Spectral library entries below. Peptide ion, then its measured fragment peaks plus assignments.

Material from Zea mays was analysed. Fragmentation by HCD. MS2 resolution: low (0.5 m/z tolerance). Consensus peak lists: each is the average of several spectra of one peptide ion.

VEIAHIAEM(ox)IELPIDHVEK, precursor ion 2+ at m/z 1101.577
(129.17,49%);
(130.14,34%);
(136.04,38%);
(175.10,43%);
(181.05,26%);
(183.09,42%);
(199.11,45%);
(201.18,34%) (a_2);
(223.11,28%);
(229.14,39%) (b_2);
(342.22,28%) (b_3);
(350.03,26%);
(375.18,35%) (y_3);
(393.12,26%);
(453.09,26%);
(463.09,27%);
(474.27,28%);
(493.17,31%);
(499.10,26%);
(512.21,36%) (y_4);
(522.26,56%);
(523.32,38%);
(542.19,26%);
(550.22,100%) (b_5);
(551.25,37%) (b_5 M+1);
(552.29,31%);
(554.94,27%);
(602.16,26%);
(627.39,36%) (y_5);
(663.28,70%) (b_6);
(664.35,30%) (b_6 M+1);
(666.46,26%);
(734.38,30%) (b_7);
(735.29,36%);
(739.47,39%);
(740.55,47%) (y_6);
(812.56,27%);
(837.40,46%) (y_7);
(838.42,40%);
(862.36,26%);
(863.55,29%) (b_8);
(864.55,32%);
(874.31,34%);
(890.54,31%);
(895.75,32%) (y_15^2+);
(913.99,39%);
(915.03,43%);
(917.34,34%);
(935.66,28%);
(951.42,27%);
(958.69,28%);
(964.54,39%);
(988.53,27%);
(1002.38,25%);
(1010.44,42%) (b_9);
(1020.43,26%);
(1029.45,32%);
(1069.81,82%);
(1070.73,83%);
(1092.88,37%) (p-18^2+);
(1093.67,34%);
(1181.55,30%);
(1253.56,45%);
(1366.61,32%)
Probability correct: 99%